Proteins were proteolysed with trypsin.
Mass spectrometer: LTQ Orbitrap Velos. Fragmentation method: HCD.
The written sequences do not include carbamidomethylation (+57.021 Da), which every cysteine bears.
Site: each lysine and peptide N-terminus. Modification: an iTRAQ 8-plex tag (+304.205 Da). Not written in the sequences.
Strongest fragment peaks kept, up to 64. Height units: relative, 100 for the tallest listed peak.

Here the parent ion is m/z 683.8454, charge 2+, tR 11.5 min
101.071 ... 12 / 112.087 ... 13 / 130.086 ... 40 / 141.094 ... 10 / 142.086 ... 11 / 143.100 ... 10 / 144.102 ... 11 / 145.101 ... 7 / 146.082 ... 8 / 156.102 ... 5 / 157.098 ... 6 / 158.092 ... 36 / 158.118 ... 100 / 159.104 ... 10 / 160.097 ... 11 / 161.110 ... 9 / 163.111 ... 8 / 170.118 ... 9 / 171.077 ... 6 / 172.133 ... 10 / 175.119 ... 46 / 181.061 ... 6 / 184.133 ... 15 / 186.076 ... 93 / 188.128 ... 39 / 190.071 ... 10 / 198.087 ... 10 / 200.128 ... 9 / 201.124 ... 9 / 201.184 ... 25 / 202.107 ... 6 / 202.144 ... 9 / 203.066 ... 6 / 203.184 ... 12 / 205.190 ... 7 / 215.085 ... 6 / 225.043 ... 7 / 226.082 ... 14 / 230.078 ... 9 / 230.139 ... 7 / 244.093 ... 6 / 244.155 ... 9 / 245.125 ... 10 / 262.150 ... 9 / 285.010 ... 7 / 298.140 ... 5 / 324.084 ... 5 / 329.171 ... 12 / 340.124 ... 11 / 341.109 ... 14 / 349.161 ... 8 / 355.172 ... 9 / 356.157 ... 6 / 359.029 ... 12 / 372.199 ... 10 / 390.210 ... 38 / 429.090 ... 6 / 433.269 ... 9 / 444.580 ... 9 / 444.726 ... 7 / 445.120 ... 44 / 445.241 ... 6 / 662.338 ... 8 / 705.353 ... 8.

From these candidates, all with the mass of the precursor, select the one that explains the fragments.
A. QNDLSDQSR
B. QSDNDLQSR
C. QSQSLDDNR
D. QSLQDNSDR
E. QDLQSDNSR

Answer A: QNDLSDQSR.

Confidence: 0.99
Matched peaks:
  175.119 y1
  262.150 y2
  390.210 y3
  705.353 y6
  433.269 b1
  662.338 b3
  158.092 y1-NH3
  245.125 y2-NH3
  372.199 y3-H2O
  101.071 immonium Q
  112.087 immonium R-NH3